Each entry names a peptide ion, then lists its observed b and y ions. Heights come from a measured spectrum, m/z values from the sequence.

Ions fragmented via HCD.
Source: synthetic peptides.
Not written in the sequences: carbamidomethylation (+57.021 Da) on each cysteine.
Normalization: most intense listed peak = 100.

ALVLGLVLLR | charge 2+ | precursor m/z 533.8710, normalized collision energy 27
175.119   3 (y1)
185.128   49 (b2)
284.197   57 (b3)
288.203   6 (y2)
392.276   3 (y7^2)
397.281   8 (b4)
401.287   10 (y3)
441.810   5 (y8^2)
454.302   5 (b5)
500.355   16 (y4)
567.386   4 (b6)
613.440   13 (y5)
666.455   2 (b7)
670.461   100 (y6)
783.545   78 (y7)
882.614   39 (y8)

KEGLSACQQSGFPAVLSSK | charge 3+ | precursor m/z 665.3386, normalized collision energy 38
147.113   19 (y1)
234.145   19 (y2)
258.145   16 (b2)
315.166   2 (b3)
321.177   47 (y3)
351.213   31 (y7^2)
373.679   2 (b7^2)
428.250   10 (b4)
434.261   47 (y4)
515.282   12 (b5)
533.329   30 (y5)
586.320   43 (b6)
604.366   24 (y6)
701.419   100 (y7)
746.350   20 (b7)
848.488   8 (y8)
874.409   12 (b8)
905.509   18 (y9)
992.541   22 (y10)
1146.521   6 (b11)

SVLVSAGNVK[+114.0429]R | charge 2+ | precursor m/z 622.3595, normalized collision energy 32
175.119   5 (y1)
187.108   31 (b2)
300.192   40 (b3)
379.717   2 (y6^2)
399.260   4 (b4)
417.257   3 (y2)
423.233   4 (y7^2)
472.767   3 (y8^2)
516.325   2 (y3)
529.309   2 (y9^2)
630.368   5 (y4)
687.390   29 (y5)
758.427   22 (y6)
845.459   100 (y7)
944.527   35 (y8)
1057.611   14 (y9)